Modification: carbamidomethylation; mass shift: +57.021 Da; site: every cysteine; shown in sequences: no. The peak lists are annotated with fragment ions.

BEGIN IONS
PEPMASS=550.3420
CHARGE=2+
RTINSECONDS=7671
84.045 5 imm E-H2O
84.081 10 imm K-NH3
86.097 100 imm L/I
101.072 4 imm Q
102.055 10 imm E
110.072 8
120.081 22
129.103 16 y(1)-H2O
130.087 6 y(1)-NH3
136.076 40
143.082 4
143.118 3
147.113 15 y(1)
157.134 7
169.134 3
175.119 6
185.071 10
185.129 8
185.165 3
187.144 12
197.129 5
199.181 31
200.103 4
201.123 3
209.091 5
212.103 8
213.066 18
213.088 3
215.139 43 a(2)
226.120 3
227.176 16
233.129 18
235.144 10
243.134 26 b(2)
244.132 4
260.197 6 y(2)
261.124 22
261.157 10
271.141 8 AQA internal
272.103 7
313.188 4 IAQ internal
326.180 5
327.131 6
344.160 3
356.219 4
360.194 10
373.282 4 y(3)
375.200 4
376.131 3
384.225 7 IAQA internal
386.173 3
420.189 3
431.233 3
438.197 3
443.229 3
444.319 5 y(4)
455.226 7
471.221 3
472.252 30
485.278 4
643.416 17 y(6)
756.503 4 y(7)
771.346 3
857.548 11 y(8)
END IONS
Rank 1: LETIAQALLK (confident, 99%)
Mods: none | Formula: C50H90N12O15 | Mass error: +4.2 ppm | Share of listed intensity explained: 43% | Cleavages seen: 7 of 9 | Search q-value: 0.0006 | Protein: AAA+ ATPase domain-containing protein (ppgn-1, G5EDB6) | Residues: 702-711 | Organism: Caenorhabditis elegans

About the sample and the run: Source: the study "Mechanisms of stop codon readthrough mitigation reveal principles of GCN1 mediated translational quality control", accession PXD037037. The study covers Caenorhabditis elegans and Homo sapiens. For digestion, trypsin was used. Tandem mass spectra were obtained on Q Exactive HF by means of HCD fragmentation.